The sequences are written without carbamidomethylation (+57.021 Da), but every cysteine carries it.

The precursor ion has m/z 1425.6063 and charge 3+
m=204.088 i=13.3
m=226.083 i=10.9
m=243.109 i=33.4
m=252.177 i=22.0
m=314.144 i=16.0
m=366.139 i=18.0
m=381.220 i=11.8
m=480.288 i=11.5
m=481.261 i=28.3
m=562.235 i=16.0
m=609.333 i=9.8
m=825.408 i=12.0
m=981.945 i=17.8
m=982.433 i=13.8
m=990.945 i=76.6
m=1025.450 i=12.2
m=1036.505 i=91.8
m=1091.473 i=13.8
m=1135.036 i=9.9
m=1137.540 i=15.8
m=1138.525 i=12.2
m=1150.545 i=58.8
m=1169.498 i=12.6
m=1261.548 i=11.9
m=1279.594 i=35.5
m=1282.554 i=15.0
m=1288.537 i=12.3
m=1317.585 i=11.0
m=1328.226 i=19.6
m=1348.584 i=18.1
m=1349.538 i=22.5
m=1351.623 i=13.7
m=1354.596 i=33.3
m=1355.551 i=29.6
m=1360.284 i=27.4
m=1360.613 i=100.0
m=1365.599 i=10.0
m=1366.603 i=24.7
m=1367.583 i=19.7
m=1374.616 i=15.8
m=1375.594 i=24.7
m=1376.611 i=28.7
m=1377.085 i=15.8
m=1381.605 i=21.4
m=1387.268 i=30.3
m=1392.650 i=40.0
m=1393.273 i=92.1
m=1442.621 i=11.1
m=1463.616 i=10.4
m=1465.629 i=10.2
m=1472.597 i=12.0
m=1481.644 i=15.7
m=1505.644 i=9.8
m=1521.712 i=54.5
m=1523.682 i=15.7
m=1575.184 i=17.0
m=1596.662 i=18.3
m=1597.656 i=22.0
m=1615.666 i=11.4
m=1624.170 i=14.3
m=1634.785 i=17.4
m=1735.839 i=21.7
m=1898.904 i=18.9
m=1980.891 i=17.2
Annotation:
252.177,y2 +AR[+6.0201]
381.220,y3 +E
480.288,y4 +V
609.333,y5 +E
825.408,y7 +SE
1036.505,y9 +PN
1150.545,y10 +N
1279.594,y11 +E
1521.712,y13 +EL
1634.785,y14 +I
1735.839,y15 +T
1898.904,y16 +Y
1135.036,y19^2 +K[+4.0251]GT[+79.9663]
243.109,b2 +NQ
314.144,b3 +A
1137.540,b11
1366.603,b13 +ND
1481.644,b14 +D
1596.662,b15 +D
226.083,b2-17
1348.584,b13-18
1463.616,b14-18
1597.656,b15 M+1
Candidates, best first: {"NQATSATSEK[+4.0251]DNDDDQS[+79.9663]DK[+4.0251]GT[+79.9663]YTIELENPNSEEVEAR[+6.0201]": "75%", "NQATSATSEK[+4.0251]DNDDDQS[+79.9663]DK[+4.0251]GTY[+79.9663]TIELENPNSEEVEAR[+6.0201]": "15%"}
Same sequence; the site is what is uncertain.
Taxon: Homo sapiens | Precursor neutral mass: 4273.797 Da

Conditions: Sample from Homo sapiens. The sample: strain: Jurkat (CD22BBz CAR clone) co-incubated with NALM6; material: cells; time: 15 min co-incubation; extract: phosphopeptides (TiO2 and Fe-NTA enrichment); fraction: high pH fraction 6. Enzyme: trypsin. Fragmentation was carried out by HCD, with Q Exactive HF-X as the instrument.